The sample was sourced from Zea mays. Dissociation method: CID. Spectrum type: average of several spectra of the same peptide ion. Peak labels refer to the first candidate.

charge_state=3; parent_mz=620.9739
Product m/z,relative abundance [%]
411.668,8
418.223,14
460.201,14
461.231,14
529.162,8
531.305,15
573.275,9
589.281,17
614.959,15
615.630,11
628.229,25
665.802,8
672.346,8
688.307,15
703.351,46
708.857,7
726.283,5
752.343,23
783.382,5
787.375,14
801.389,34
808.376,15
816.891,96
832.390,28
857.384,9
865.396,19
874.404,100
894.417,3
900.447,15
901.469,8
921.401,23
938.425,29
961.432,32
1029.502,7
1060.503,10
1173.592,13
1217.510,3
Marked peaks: 418.223 (y4), 531.305 (y5 +I), 703.351 (y7 +GD), 832.390 (y8 +E), 961.432 (y9 +E), 1060.503 (y10 +V), 1173.592 (y11 +L), 708.857 (y13^2+ +DK), 816.891 (y15^2+ +SE), 874.404 (y16^2+ +D), 688.307 (b6), 801.389 (b7 +L), 900.447 (b8 +V), 1029.502 (b9 +E), 665.802 (b12^2+ +EGD), 808.376 (y15-17^2+), 865.396 (y16-18^2+), 783.382 (b7-18), 614.959 (p-18^3+), 460.201 (int(SEDK))
Rank 1: IDSEDKLVEEGDIVDGK
Assignment confidence: confident, 99%
Mods: none
Monoisotopic mass: 1859.9000 Da
Matched intensity: 70%
Residues whose order the peaks leave open: S3-E4, D5-K6, G11-D12, V14-K17